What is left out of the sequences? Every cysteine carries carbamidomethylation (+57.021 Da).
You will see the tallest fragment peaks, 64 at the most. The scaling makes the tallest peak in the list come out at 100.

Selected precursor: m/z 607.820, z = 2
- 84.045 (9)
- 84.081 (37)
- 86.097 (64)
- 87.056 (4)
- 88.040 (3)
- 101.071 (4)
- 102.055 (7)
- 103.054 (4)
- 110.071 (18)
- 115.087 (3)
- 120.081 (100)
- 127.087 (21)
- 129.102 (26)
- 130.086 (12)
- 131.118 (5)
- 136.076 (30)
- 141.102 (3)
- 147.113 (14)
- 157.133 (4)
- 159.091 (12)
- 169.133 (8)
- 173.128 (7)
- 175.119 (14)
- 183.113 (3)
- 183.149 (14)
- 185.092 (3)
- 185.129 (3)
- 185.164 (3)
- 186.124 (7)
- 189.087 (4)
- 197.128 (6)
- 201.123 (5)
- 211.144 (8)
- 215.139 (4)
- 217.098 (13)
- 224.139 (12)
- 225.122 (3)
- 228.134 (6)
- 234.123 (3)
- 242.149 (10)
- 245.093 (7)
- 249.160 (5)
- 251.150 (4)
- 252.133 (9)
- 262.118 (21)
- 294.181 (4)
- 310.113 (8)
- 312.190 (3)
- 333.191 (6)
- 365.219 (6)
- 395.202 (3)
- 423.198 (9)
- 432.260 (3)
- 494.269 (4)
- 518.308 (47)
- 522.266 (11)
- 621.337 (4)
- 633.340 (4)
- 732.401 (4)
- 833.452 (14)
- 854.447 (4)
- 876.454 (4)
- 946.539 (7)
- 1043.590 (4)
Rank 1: FNVGDHLVWK
Estimated confidence: high, 99%
Calculated monoisotopic mass: 1213.6244 Da; Cleavages seen: 5 of 9; Observed mass: 1213.625 Da
Peak assignments: [(147.113, "y1 +K"), (333.191, "y2 +W"), (432.260, "y3 +V"), (854.447, "y7"), (262.118, "b2 +FN"), (129.102, "y1-H2O"), (130.086, "y1-NH3"), (245.093, "b2-NH3"), (234.123, "a2"), (310.113, "int(GDH)"), (423.198, "int(GDHL)"), (84.081, "immonium K-NH3"), (86.097, "immonium L/I"), (87.056, "immonium N"), (88.040, "immonium D"), (110.071, "immonium H"), (120.081, "immonium F"), (159.091, "immonium W")]

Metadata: Protease: trypsin. How were the ions fragmented? By HCD.